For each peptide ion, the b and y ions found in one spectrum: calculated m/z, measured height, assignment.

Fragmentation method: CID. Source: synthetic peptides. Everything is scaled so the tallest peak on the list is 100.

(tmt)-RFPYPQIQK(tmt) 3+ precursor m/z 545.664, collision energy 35
193.639 3 b1^2
252.671 1 y2^2
267.173 2 b2^2
309.213 2 y3^2
315.700 3 b3^2
373.242 2 y4^2
376.276 66 y1
386.271 8 b1
397.232 17 b4^2
421.768 40 y5^2
445.758 28 b5^2
503.300 12 y6^2
504.334 81 y2
509.787 100 b6^2
533.340 14 b2
551.827 9 y7^2
566.329 12 b7^2
617.418 67 y3
625.361 7 y8^2
630.393 32 b3
745.477 19 y4
793.456 24 b4
842.530 28 y5
1005.593 1 y6
1018.567 9 b6
1102.646 3 y7
1131.651 3 b7

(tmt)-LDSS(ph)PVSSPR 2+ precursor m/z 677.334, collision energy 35
272.172 10 y2
273.156 3 y5^2
343.254 10 b1
359.204 15 y3
446.236 29 y4
448.697 3 y8^2
458.281 39 b2
506.211 5 y9^2
545.304 9 y5
642.357 100 y6
712.312 5 b4
809.364 3 b5
896.387 19 y8
908.433 15 b6
995.465 4 b7
1011.414 6 y9
1082.497 5 b8
1179.550 16 b9

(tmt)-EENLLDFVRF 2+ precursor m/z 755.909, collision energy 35
322.187 1 y2
359.213 6 b1
421.256 11 y3
488.255 8 b2
568.324 78 y4
602.298 7 b3
673.369 33 b9^2
683.351 37 y5
715.382 13 b4
796.435 4 y6
828.466 11 b5
909.519 3 y7
943.493 100 b6
1023.562 10 y8
1090.562 10 b7
1152.605 6 y9
1189.630 6 b8

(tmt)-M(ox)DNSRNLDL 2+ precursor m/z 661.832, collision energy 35
492.233 2 b2
596.285 9 b8^2
606.275 3 b3
630.357 100 y5
831.432 4 y7

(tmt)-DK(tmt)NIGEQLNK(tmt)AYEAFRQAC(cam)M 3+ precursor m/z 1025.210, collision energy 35
345.197 35 b1
465.295 5 b4^2
558.327 10 b6^2
588.252 5 y9^2
622.356 25 b7^2
665.286 15 y5
678.898 20 b8^2
702.455 15 b2
735.919 15 b9^2
802.400 30 y11^2
812.354 25 y6
816.498 25 b3
859.421 70 y12^2
883.391 90 y7
914.548 55 b10^2
915.963 55 y13^2
929.582 40 b4
950.067 90 b11^2
979.993 55 y14^2
986.604 15 b5
1012.434 20 y8
1031.599 20 b12^2
1044.514 10 y15^2
1073.025 35 y16^2
1096.120 100 b13^2
1115.646 45 b6
1129.567 40 y17^2
1131.639 25 b14^2
1175.497 40 y9
1186.588 35 y18^2
1205.173 35 b15^2
1243.705 15 b7
1246.534 40 y10
1283.223 10 b16^2
1347.253 10 b17^2
1356.789 20 b8
1365.217 80 y19^2
1382.771 15 b18^2
1462.786 5 b19^2
1470.832 15 b9
1603.792 5 y11
1717.835 10 y12
1830.919 5 y13